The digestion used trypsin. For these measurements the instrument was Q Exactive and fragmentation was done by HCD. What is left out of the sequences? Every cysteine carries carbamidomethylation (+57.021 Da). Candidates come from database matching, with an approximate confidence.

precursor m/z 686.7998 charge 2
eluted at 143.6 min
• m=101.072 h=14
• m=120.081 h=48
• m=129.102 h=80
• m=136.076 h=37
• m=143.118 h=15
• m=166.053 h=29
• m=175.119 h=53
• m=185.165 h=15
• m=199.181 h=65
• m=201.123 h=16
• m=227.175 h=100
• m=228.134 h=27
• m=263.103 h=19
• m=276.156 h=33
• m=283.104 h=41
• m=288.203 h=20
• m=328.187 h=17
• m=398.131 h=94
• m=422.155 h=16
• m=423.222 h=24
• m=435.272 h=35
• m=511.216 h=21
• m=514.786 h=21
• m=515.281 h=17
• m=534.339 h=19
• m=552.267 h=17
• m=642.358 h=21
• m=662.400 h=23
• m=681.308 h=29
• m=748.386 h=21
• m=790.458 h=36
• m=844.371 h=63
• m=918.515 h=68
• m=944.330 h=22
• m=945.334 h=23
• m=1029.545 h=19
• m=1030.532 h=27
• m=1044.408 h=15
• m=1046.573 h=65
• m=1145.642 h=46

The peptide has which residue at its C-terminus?
E (glutamate).

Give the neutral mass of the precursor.
Computed: 1371.585 Da. Method: (m/z − 1.00728) × 2.

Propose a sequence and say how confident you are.
1) EGNDLYEEFKE (0.99)

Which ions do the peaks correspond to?
b4-H2O = 398.13, y6 = 844.37, immonium F = 120.08, b3-H2O = 283.10, immonium Y = 136.08, y2 = 276.16, y5 = 681.31, y3 = 423.22, b5-H2O = 511.22, y4 = 552.27, int. YEE = 422.16